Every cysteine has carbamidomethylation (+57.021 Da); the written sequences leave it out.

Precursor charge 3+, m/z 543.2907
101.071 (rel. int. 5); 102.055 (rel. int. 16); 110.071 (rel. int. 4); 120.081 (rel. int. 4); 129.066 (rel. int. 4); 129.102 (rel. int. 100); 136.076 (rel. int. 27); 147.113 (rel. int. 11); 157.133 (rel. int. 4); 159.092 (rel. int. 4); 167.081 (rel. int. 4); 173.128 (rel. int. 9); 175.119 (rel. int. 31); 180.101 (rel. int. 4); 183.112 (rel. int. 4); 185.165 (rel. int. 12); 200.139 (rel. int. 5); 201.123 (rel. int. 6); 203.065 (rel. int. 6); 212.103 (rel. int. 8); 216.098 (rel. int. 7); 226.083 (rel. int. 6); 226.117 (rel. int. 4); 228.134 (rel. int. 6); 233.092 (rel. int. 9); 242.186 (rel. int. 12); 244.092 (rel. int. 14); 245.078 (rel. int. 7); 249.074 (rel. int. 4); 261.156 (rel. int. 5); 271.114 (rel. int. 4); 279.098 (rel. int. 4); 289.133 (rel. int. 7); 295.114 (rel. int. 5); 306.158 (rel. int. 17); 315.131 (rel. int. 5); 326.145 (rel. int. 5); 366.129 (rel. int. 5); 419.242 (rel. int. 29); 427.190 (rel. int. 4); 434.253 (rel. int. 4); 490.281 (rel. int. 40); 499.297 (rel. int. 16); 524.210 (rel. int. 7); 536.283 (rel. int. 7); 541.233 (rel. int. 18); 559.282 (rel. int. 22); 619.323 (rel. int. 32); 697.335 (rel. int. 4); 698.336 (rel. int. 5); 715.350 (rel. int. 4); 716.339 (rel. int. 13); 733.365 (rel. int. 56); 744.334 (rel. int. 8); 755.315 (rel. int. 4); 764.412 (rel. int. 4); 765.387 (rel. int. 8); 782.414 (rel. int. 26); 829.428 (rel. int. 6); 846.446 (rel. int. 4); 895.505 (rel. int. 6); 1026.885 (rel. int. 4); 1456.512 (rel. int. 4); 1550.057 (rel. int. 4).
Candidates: {"IKPNGGTNINEALMR": "98%"}
Calculated monoisotopic mass: 1626.8512 Da
Cleavages seen: 8 of 14
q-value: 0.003
Specificity: one end was not made by the enzyme
Peak annotations:
101.071 (rel. int. 5) = none; 102.055 (rel. int. 16) = imm E; 110.071 (rel. int. 4) = none; 120.081 (rel. int. 4) = none; 129.066 (rel. int. 4) = none; 129.102 (rel. int. 100) = none; 136.076 (rel. int. 27) = none; 147.113 (rel. int. 11) = none; 157.133 (rel. int. 4) = none; 159.092 (rel. int. 4) = none; 167.081 (rel. int. 4) = none; 173.128 (rel. int. 9) = none; 175.119 (rel. int. 31) = y1; 180.101 (rel. int. 4) = none; 183.112 (rel. int. 4) = none; 185.165 (rel. int. 12) = none; 200.139 (rel. int. 5) = int NI-CO; 201.123 (rel. int. 6) = none; 203.065 (rel. int. 6) = none; 212.103 (rel. int. 8) = int PN; 216.098 (rel. int. 7) = int TN; 226.083 (rel. int. 6) = int NE-H2O; 226.117 (rel. int. 4) = none; 228.134 (rel. int. 6) = int NI; 233.092 (rel. int. 9) = none; 242.186 (rel. int. 12) = b2; 244.092 (rel. int. 14) = int NE; 245.078 (rel. int. 7) = none; 249.074 (rel. int. 4) = none; 261.156 (rel. int. 5) = none; 271.114 (rel. int. 4) = none; 279.098 (rel. int. 4) = none; 289.133 (rel. int. 7) = y2-NH3; 295.114 (rel. int. 5) = none; 306.158 (rel. int. 17) = y2; 315.131 (rel. int. 5) = int NEA; 326.145 (rel. int. 5) = int PNGG; 366.129 (rel. int. 5) = none; 419.242 (rel. int. 29) = y3; 427.190 (rel. int. 4) = int PNGGT; 434.253 (rel. int. 4) = none; 490.281 (rel. int. 40) = y4; 499.297 (rel. int. 16) = none; 524.210 (rel. int. 7) = none; 536.283 (rel. int. 7) = none; 541.233 (rel. int. 18) = int PNGGTN; 559.282 (rel. int. 22) = none; 619.323 (rel. int. 32) = y5; 697.335 (rel. int. 4) = none; 698.336 (rel. int. 5) = none; 715.350 (rel. int. 4) = y6-H2O; 716.339 (rel. int. 13) = y6-NH3; 733.365 (rel. int. 56) = y6; 744.334 (rel. int. 8) = none; 755.315 (rel. int. 4) = none; 764.412 (rel. int. 4) = none; 765.387 (rel. int. 8) = b8-NH3; 782.414 (rel. int. 26) = b8; 829.428 (rel. int. 6) = y7-NH3; 846.446 (rel. int. 4) = y7; 895.505 (rel. int. 6) = b9; 1026.885 (rel. int. 4) = none; 1456.512 (rel. int. 4) = none; 1550.057 (rel. int. 4) = none.

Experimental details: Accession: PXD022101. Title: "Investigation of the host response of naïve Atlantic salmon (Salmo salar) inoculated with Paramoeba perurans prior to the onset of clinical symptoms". Material from Salmo salar was analysed. Enzyme: trypsin. Recorded with HCD fragmentation (instrument: Q Exactive).